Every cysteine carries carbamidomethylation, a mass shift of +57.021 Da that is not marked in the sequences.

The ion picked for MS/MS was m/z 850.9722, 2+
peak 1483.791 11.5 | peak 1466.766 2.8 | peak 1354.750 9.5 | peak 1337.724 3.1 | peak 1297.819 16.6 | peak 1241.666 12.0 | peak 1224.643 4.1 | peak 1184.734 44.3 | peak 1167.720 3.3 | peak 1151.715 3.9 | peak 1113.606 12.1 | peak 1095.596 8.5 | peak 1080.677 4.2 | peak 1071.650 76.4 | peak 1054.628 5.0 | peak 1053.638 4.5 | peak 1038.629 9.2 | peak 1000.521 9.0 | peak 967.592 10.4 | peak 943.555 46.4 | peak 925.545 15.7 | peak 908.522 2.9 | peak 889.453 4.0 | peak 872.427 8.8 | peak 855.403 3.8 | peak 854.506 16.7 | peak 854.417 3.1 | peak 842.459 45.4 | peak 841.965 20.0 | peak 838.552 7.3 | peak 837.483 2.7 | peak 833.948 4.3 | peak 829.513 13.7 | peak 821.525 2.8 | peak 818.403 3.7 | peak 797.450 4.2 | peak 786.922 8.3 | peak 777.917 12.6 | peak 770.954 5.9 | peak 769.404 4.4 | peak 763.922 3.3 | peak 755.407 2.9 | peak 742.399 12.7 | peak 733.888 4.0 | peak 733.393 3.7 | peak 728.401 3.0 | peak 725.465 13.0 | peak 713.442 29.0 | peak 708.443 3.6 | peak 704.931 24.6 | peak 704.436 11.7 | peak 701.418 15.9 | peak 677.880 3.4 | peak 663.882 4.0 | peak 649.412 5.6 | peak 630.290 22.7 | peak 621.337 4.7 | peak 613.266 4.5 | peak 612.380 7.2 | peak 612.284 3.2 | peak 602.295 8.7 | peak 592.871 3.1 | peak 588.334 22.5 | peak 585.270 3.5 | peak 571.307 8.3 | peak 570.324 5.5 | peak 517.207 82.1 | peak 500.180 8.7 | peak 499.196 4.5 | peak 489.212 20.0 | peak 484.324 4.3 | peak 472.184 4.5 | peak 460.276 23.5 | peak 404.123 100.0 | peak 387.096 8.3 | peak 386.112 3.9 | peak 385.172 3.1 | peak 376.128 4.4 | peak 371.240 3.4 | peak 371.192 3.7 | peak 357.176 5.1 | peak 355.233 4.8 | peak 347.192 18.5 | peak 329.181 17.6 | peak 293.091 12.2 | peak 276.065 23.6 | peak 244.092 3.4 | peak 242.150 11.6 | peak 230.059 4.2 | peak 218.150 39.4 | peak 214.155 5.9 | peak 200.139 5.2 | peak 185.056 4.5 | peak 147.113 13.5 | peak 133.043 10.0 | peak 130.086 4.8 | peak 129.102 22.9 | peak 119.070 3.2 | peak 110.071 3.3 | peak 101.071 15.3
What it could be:
1. CDQLIKNKIQLEAK 99%
Mods: only the fixed ones
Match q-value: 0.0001
Assignments:
147.113 y1
218.150 y2
347.192 y3
460.276 y4
588.334 y5
701.418 y6
829.513 y7
943.555 y8
1071.650 y9
1184.734 y10
592.871 y10^2
1297.819 y11
649.412 y11^2
713.442 y12^2
770.954 y13^2
276.065 b2
404.123 b3
517.207 b4
630.290 b5
872.427 b7
1000.521 b8
1113.606 b9
1241.666 b10
621.337 b10^2
1354.750 b11
677.880 b11^2
1483.791 b12
742.399 b12^2
777.917 b13^2
129.102 y1-H2O
130.086 y1-NH3
200.139 y2-H2O
329.181 y3-H2O
570.324 y5-H2O
571.307 y5-NH3
925.545 y8-H2O
1053.638 y9-H2O
1054.628 y9-NH3
704.436 y12-H2O^2
704.931 y12-NH3^2
386.112 b3-H2O
387.096 b3-NH3
499.196 b4-H2O
500.180 b4-NH3
612.284 b5-H2O
613.266 b5-NH3
854.417 b7-H2O
855.403 b7-NH3
1095.596 b9-H2O
1224.643 b10-NH3
1337.724 b11-NH3
1466.766 b12-NH3
733.393 b12-H2O^2
733.888 b12-NH3^2
769.404 b13-NH3^2
133.043 a1
376.128 a3
489.212 a4
602.295 a5
841.965 prec-H2O^2
842.459 prec-NH3^2
214.155 internal-QL-CO
242.150 internal-QL
244.092 internal-DQ
355.233 internal-QLI
357.176 internal-DQL
371.192 internal-QLE
371.240 internal-KNK
484.324 internal-IKNK
101.071 immonium Q

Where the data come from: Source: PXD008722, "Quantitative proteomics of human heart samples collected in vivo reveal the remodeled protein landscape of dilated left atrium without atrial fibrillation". The sample under study is from Homo sapiens. Recorded for this sample: material: right atrium biopsy; clinical group: mitral valve regurgitation; fraction: 4. Enzyme used for proteolysis: trypsin. The measurements used Q Exactive as the mass spectrometer and HCD for fragmentation.